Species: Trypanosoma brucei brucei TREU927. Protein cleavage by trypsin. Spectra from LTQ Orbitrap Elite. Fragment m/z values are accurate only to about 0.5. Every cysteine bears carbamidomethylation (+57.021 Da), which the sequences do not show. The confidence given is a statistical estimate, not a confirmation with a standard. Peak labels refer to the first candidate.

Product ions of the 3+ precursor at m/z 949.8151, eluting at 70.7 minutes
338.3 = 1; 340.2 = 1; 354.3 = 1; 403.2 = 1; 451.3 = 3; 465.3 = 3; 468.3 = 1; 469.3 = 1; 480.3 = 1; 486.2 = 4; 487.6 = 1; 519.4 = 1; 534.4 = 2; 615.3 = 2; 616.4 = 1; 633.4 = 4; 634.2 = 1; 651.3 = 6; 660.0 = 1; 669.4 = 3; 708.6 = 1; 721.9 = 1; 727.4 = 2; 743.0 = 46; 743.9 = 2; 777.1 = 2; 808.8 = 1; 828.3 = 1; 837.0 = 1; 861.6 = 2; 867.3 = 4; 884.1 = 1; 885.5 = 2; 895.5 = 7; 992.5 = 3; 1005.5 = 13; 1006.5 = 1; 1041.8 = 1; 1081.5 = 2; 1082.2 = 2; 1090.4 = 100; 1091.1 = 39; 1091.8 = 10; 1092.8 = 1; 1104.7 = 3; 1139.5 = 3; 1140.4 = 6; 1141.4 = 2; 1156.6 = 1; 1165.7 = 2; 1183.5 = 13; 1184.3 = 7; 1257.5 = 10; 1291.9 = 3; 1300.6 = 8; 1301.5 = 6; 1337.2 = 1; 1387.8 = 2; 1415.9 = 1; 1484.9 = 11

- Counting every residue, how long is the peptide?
  Peptide length = 26 residues.

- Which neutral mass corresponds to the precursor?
  It comes to 2846.423 Da, via (m/z − 1.00728) × 3.

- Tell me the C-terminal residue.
  R, that is, arginine.

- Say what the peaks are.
  1091.8 y10
992.5 y18 2+
1090.4 y20 2+ +PV
1139.5 y21 2+ +V
1183.5 y22 2+ +S
867.3 y24 3+ +SF
669.4 b6
465.3 b4-H2O
651.3 b6-H2O
1300.6 y24 2+ or y12-H2O
1092.8 y10 isotope

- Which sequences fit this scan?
  TFSFSVPVSELTHPQVTLESAAGTWR
Confidence in the match: confident, 99%

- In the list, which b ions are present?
  b6.

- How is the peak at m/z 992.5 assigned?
  m/z 992.5 is labelled y18 2+, which refers to the last 18 residues (SELTHPQVTLESAAGTWR), charge 2+.

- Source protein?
  Uncharacterized protein (Tb09.211.0950, Q38E61), residues 67 to 92.